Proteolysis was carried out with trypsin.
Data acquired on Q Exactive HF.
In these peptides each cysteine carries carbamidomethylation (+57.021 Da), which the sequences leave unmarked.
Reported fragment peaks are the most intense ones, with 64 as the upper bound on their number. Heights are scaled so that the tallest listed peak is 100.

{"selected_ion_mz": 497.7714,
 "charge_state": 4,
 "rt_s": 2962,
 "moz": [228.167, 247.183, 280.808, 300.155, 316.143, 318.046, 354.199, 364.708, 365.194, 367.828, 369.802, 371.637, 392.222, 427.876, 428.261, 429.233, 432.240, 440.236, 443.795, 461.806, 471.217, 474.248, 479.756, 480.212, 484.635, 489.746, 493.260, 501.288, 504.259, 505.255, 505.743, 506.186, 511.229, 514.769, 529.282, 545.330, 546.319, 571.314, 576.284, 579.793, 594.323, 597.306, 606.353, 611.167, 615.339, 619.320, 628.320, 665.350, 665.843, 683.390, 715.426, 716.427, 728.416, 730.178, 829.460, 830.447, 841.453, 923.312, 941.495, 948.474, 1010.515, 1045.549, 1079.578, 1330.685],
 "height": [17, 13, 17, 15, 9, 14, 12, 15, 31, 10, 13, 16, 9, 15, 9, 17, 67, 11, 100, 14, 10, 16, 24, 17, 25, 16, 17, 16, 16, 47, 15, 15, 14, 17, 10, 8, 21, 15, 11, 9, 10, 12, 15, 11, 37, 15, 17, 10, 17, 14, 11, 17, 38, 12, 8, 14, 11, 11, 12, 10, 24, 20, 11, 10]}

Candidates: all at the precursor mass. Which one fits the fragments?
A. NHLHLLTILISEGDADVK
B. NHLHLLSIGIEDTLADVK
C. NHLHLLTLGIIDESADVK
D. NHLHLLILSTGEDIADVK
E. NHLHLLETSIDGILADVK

E (NHLHLLETSIDGILADVK).

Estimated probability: 99%
What each peak is: 432.240 y4; 545.330 y5 +L; 715.426 y7 +GI; 830.447 y8 +D; 365.194 b3 +NHL; 615.339 b5 +HL; 728.416 b6 +L; 364.708 b6 2+; 429.233 b7 2+ +E; 479.756 b8 2+ +T; 1045.549 b9 +S; 1330.685 b12 +IDG; 665.843 b12 2+; 228.167 y2-H2O; 941.495 b8-NH3; 514.769 b9-NH3 2+; 571.314 b10-NH3 2+; 628.320 b11-H2O 2+; 300.155 int LAD; 501.288 int HLHL